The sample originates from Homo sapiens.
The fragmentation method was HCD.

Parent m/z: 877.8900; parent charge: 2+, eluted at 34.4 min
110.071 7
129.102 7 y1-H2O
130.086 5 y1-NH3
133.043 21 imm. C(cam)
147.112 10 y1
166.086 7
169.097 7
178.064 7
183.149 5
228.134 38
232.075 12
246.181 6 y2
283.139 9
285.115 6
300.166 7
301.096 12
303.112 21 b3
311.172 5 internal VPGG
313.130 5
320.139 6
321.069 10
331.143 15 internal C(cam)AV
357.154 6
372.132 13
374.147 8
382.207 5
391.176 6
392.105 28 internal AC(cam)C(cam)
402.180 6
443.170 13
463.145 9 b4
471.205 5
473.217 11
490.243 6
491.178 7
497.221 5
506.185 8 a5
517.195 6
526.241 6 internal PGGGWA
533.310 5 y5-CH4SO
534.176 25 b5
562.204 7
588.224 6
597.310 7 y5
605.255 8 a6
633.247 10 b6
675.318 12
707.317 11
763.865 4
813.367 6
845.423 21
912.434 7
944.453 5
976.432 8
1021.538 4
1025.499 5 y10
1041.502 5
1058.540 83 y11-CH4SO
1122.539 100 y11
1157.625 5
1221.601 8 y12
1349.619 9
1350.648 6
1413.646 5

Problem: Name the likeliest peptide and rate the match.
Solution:
  AAC(cam)C(cam)AVPGGGWAM(ox)GFVK (prob. 0.90)

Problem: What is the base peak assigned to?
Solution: At m/z 1122.539 the ion is y11, which denotes the last 11 residues (PGGGWAMGFVK), charge 1+.

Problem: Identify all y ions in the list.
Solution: y1, y2, y5, y10, y11 and y12.

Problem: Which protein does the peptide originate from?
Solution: Endonuclease domain-containing 1 protein (ENDOD1, O94919), residues 222 to 238.

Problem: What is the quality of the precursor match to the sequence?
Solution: m/z calculated: 877.8942. Resulting error: -4.8 ppm.